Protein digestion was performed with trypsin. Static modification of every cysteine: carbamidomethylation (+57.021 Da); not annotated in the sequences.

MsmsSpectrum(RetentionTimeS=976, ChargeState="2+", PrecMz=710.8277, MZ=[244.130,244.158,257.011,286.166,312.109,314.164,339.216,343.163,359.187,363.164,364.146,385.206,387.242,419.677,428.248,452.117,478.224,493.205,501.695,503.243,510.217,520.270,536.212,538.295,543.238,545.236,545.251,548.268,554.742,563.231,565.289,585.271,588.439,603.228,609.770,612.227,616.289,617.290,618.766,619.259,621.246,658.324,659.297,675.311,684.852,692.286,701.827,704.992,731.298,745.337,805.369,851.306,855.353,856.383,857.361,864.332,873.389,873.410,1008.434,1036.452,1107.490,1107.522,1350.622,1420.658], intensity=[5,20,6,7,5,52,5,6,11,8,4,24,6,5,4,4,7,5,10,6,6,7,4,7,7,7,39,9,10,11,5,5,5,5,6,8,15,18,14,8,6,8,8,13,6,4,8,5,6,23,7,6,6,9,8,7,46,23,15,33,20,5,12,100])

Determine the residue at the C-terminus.
Lysine [K].

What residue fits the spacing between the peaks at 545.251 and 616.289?
Gap of 71.038 observed, consistent with residue mass 71.037 for alanine (A).

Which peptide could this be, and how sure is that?
- ALEAYQEAGEDPK (99%)

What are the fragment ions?
b3 (314.164); y3 (359.187); int(AYQ) (363.164); int(EAY) (364.146); b4 (385.206); y9-NH3++ (510.217); a5 (520.270); y10-H2O++ (545.236); y5 (545.251); b5 (548.268); y11-H2O++ (609.770); y6 (616.289); y11++ (618.766); b6-NH3 (659.297); y12++ (675.311); parent-H2O++ (701.827); y7 (745.337); b7 (805.369); y8 (873.389); y9 (1036.452); y10 (1107.490); parent (1420.658)

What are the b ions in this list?
b3, b4, b5 and b7.

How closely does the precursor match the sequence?
Error in ppm: -7.7 (calculated m/z 710.8332).